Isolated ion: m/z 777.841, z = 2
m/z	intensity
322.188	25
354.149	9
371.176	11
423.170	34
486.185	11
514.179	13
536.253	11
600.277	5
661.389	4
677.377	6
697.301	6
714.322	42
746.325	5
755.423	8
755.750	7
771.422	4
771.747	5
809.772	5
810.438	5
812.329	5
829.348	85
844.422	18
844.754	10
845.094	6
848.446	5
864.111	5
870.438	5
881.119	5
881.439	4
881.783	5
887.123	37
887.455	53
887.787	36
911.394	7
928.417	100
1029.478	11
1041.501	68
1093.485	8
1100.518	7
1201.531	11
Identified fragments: {"322.19": "y2", "354.15": "b3", "371.18": "int. PLC(cam)", "486.19": "a4", "514.18": "b4", "600.28": "y4", "697.30": "y5-NH3", "714.32": "y5", "812.33": "y6-NH3", "829.35": "y6", "911.39": "y7-NH3", "928.42": "y7", "1041.50": "y8", "1201.53": "y9"}
Peptide: C(pyrocam)PLC(cam)LVDNYDFR
Assignment confidence: 70%
Not ruled out: none in contention
Precursor neutral mass: 1553.667 Da

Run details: Species listed for the study: Homo sapiens and Toxoplasma gondii RH. Recorded for this sample: strain: RH AP2XII-1 mAID / AP2XI-2 mAID; material: infected human foreskin fibroblast cells; genotype: AP2XII-1 and AP2XI-2 conditional double knockdown (auxin-inducible degron); treatment: indole-3-acetic acid (AP2 depletion); time: 48 h; medium: DMEM with 10% fetal bovine serum. Digestion of the proteins employed trypsin. The spectra were recorded on Q Exactive HF.